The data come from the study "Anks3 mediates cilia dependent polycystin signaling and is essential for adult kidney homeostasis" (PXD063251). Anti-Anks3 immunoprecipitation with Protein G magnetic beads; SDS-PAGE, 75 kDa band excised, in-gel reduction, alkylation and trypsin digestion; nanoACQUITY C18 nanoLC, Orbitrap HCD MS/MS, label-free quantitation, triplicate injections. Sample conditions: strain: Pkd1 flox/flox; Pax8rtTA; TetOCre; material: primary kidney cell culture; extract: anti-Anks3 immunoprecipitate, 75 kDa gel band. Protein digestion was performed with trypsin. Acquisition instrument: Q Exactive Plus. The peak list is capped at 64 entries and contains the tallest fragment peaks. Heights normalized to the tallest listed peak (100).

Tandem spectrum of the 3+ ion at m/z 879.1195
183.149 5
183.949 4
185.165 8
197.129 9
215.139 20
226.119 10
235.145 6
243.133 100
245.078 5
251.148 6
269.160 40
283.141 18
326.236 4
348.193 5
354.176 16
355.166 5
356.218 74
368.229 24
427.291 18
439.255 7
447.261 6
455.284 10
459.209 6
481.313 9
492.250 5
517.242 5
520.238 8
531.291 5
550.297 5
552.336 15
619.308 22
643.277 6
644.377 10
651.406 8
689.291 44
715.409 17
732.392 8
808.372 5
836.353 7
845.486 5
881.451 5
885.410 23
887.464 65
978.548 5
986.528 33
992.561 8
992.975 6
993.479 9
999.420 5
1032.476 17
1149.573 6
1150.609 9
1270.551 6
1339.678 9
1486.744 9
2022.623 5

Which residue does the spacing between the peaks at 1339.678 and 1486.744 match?
The difference is 147.066, which corresponds to phenylalanine (F), residue mass 147.068.

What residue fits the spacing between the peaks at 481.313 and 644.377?
Observed difference: 163.064. Matching residue: tyrosine (Y). Residue mass: 163.063.

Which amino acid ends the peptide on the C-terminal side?
H = histidine.

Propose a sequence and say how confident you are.
* LELVPVPQGAYGDFYVGDAYLVLH (confident)

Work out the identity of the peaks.
y2: 269.16
y3: 368.23
y4: 481.31
y5: 644.38
y6: 715.41
y8: 887.46
y9: 986.53
y10: 1149.57
y18^2: 992.98
b2: 243.13
b3: 356.22
b4: 455.28
b5: 552.34
b6: 651.41
b13: 1339.68
b14: 1486.74
y2-H2O: 251.15
b11-NH3: 1150.61
a2: 215.14
a4: 427.29
VP internal: 197.13
PQ internal: 226.12
PQG internal: 283.14
AYL internal: 348.19
PQGA internal: 354.18
ELVP internal: 439.26
AYLV internal: 447.26
PQGAY internal: 517.24
PVPQGA internal: 550.30
y18^2+i: 993.48

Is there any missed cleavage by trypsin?
No.